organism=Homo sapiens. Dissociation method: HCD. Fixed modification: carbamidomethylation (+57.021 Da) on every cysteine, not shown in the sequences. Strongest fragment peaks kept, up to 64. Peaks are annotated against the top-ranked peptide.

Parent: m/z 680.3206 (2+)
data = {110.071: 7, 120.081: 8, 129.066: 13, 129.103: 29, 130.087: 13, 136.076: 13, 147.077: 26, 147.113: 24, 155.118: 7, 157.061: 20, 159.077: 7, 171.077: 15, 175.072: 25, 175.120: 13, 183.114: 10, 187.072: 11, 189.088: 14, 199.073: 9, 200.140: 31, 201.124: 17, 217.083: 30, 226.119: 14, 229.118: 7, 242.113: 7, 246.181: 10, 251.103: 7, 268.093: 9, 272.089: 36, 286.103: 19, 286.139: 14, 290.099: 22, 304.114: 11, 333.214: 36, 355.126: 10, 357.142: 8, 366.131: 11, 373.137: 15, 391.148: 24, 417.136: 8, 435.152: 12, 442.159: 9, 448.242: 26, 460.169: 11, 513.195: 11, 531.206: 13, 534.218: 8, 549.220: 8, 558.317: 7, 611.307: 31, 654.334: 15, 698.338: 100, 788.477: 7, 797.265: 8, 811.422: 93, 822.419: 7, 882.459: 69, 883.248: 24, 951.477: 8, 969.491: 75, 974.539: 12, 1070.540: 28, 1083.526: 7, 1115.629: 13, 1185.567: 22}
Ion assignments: y1 147.11, y2 246.18, y3 333.21, y4 448.24, y5 611.31, y6 698.34, y7 811.42, y8 882.46, y9 969.49, y10 1070.54, y11 1185.57, b2 175.07, b3 290.10, b4 391.15, b6 549.22, y1-H2O 129.10, y1-NH3 130.09, y9-H2O 951.48, b2-H2O 157.06, b3-H2O 272.09, b4-H2O 373.14, b5-H2O 460.17, b6-H2O 531.21, a2 147.08, internal-SA 159.08, internal-TS-H2O 171.08, internal-LS-H2O 183.11, internal-TS 189.09, internal-DT-H2O 199.07, internal-LS 201.12, internal-DT 217.08, internal-SY 251.10, internal-SDT-H2O 286.10, internal-SDT 304.11, internal-SYD 366.13, immonium Y 136.08
Likeliest peptide: SSDTSALSYDSVK
Certainty: 0.99
Modifications: none; Chemical formula: C56H90N14O25; Theoretical neutral mass: 1358.6202 Da; Error: +4.8 ppm; From protein: C-Jun-amino-terminal kinase-interacting protein 1 (MAPK8IP1, Q9UQF2); Position in protein: 368-380; Taxon: Homo sapiens; Observed mass: 1358.627 Da